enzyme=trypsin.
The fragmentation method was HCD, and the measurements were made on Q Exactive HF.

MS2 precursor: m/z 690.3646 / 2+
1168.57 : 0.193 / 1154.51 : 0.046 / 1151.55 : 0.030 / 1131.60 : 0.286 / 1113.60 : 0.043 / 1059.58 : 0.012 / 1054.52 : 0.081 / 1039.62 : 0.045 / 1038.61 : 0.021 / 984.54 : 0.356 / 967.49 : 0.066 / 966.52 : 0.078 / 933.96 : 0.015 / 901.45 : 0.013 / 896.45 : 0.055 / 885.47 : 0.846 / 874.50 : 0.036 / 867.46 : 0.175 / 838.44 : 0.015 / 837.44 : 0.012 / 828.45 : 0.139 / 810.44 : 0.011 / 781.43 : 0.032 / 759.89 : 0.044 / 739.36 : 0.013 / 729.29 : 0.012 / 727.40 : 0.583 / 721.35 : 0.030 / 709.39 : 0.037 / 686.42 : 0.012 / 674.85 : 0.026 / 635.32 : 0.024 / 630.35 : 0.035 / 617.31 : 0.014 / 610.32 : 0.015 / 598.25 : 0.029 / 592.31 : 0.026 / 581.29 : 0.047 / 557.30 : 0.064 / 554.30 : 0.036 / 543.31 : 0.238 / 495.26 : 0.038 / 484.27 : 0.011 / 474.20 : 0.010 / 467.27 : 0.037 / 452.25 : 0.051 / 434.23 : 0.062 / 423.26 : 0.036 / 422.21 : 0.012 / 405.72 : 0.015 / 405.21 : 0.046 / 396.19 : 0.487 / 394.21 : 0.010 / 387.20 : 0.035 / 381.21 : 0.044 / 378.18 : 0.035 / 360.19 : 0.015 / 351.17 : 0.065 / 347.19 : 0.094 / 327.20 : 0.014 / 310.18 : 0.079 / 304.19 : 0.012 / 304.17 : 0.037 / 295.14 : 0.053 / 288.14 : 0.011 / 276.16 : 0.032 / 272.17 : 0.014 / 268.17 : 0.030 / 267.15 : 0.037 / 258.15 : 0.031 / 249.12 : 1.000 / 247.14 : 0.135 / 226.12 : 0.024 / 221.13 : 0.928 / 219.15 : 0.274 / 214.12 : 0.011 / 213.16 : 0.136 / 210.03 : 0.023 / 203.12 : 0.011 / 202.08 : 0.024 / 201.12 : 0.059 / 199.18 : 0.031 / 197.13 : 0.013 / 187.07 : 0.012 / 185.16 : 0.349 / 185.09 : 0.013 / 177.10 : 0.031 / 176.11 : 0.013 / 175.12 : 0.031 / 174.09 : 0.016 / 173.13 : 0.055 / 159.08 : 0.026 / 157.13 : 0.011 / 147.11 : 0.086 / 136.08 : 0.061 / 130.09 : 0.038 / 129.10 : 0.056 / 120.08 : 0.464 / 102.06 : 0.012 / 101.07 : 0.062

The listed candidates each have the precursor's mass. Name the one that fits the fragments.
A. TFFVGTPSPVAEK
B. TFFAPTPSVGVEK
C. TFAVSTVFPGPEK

Option A.

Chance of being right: 0.99
Assignments:
102.06  E immonium
120.08  F immonium
129.10  y1-H2O
130.09  y1-NH3
147.11  y1
159.08  internal GT
185.09  internal PS
197.13  internal PV
219.15  internal FV-CO
221.13  a2
247.14  internal FV
249.12  b2
258.15  y2-H2O
267.15  internal FF-CO
268.17  internal PVA
276.16  y2
295.14  internal FF
304.17  internal FVG
347.19  y3
378.18  b3-H2O
381.21  internal PSPV
394.21  internal FFV
396.19  b3
405.21  internal FVGT
405.72  y8-H2O²⁺
434.23  y9-H2O²⁺
452.25  internal PSPVA
467.27  a4
495.26  b4
543.31  y5
557.30  y11-H2O²⁺
581.29  internal PSPVAE
630.35  y6
635.32  b6-H2O
709.39  y7-H2O
727.40  y7
810.44  y8-H2O
828.45  y8
867.46  y9-H2O
885.47  y9
966.52  y10-H2O
984.54  y10
1113.60  y11-H2O
1131.60  y11
Likely co-fragmented peptide: LVNSADNLMIYK, charge 2, m/z 690.86; its peaks: b2 213.16, y2 310.18, b3 327.20, y3 423.26, y4 554.30, y6 781.43, y7 896.45, y8 967.49, y9 1054.52, y10 1168.57